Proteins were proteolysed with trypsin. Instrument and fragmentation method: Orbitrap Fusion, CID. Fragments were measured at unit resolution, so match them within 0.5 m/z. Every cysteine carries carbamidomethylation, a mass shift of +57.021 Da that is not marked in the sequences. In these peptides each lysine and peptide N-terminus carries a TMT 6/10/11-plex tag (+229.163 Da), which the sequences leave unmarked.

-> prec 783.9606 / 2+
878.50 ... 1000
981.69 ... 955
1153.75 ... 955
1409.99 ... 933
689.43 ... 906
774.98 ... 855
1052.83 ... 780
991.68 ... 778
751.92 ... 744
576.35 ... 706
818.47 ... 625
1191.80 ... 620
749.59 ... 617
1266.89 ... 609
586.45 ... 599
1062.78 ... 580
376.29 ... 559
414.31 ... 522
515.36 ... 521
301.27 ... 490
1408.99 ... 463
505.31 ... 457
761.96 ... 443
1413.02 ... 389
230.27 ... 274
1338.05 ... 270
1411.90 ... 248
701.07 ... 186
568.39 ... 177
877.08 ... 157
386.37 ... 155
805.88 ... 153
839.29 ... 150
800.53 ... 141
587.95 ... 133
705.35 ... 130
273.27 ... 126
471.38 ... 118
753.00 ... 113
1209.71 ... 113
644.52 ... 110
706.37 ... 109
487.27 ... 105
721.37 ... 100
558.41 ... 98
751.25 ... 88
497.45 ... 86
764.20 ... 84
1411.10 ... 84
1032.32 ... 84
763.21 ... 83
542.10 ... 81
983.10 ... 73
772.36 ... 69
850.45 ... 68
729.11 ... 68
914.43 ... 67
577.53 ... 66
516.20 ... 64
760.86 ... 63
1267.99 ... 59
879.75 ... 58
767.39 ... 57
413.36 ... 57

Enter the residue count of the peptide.
The peptide is 10 residues long.

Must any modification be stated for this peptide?
No, none to report.

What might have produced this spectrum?
* ALTAYELAEK, probability 99%

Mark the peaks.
{"376.29": "y1+", "505.31": "y2+", "576.35": "y3+", "689.43": "y4+", "818.47": "y5+", "981.69": "y6+", "1052.83": "y7+", "1153.75": "y8+", "1266.89": "y9+", "301.27": "b1+", "414.31": "b2+", "515.36": "b3+", "586.45": "b4+", "749.59": "b5+", "878.50": "b6+", "991.68": "b7+", "1062.78": "b8+", "1191.80": "b9+", "800.53": "y5-H2O+", "497.45": "b3-H2O+", "568.39": "b4-H2O+", "273.27": "a1+", "386.37": "a2+", "850.45": "a6+", "487.27": "a3+ or y2-H2O+", "558.41": "a4+ or y3-H2O+", "774.98": "precursor-H2O++", "516.20": "b3+ isotope", "1267.99": "y9+ isotope"}

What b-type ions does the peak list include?
b1, b2, b3, b4, b5, b6, b7, b8 and b9.